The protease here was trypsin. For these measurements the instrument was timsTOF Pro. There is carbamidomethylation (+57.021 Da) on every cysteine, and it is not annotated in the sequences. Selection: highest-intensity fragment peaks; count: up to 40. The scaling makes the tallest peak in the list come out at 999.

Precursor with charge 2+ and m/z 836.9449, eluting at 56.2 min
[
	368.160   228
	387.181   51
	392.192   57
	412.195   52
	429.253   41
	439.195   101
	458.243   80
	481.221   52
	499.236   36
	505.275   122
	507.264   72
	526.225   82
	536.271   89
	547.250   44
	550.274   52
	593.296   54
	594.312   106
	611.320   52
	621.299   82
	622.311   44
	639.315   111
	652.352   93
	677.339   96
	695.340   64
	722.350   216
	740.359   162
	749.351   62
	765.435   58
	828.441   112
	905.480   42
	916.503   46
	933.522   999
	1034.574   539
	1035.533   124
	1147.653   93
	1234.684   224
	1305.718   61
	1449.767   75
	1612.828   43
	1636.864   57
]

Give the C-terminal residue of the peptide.
Lysine (K)

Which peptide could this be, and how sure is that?
GFYASLTPALFINMK
Assignment confidence: confident

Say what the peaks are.
368.160 (b3) | 392.192 (y3) | 439.195 (b4) | 505.275 (y4) | 526.225 (b5) | 611.320 (a6) | 621.299 (b6-H2O) | 639.315 (b6) | 652.352 (y5) | 722.350 (b7-H2O) | 740.359 (b7) | 765.435 (y6) | 828.441 (prec-NH3²⁺) | 916.503 (y8-NH3) | 933.522 (y8) | 1034.574 (y9) | 1147.653 (y10) | 1234.684 (y11) | 1305.718 (y12)

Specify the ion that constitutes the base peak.
The peak at m/z 933.522 is y8: the last 8 residues (PALFINMK), charge 1+.

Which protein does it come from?
Outer membrane protein beta-barrel domain-containing protein (Fjoh_0417, A5FMW9), residues 116 to 130.

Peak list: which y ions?
y3, y4, y5, y6, y8, y9, y10, y11 and y12.